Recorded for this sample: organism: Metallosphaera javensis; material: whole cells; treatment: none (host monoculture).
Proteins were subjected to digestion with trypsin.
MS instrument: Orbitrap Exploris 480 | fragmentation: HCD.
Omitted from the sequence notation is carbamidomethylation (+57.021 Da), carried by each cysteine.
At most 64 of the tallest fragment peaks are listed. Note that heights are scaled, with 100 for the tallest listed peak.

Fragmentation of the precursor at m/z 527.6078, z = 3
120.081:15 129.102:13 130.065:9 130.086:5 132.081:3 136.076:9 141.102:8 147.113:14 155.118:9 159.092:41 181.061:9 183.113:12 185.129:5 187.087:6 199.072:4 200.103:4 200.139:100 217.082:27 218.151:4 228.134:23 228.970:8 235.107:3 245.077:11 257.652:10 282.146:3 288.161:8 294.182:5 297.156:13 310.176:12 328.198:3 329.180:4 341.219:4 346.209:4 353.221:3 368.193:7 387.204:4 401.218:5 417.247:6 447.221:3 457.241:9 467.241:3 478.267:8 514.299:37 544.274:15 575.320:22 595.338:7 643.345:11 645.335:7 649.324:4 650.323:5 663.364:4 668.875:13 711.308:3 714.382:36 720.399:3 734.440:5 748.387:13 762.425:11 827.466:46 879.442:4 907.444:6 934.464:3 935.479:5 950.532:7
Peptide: DEFYRPVVPPSFK
Est. probability: 99%
PTMs: none
Calculated monoisotopic mass: 1579.8035 Da
Mass error: -1.2 ppm
Matched intensity: 23%
Precursor neutral mass: 1579.802 Da
Assignments: a2+ = 217.082; y5+ = 575.320; F immonium = 120.081; y1+ = 147.113; y1-H2O+ = 129.102; y11++ = 668.875; b2+ = 245.077; Y immonium = 136.076; y4+ = 478.267; y5++ = 288.161; y10++ = 595.338; y1-NH3+ = 130.086; y2+ = 294.182; internal-PPS = 282.146; b5+ = 711.308; internal-FYR = 467.241
Apparently also in the isolation window: KYDLEVWMPAQAK, 3+, precursor 526.94. Ions: y2+ = 218.151; y3+ = 346.209; y4+ = 417.247; y5+ = 514.299; b5+ = 649.324; b6+ = 748.387; b7+ = 934.464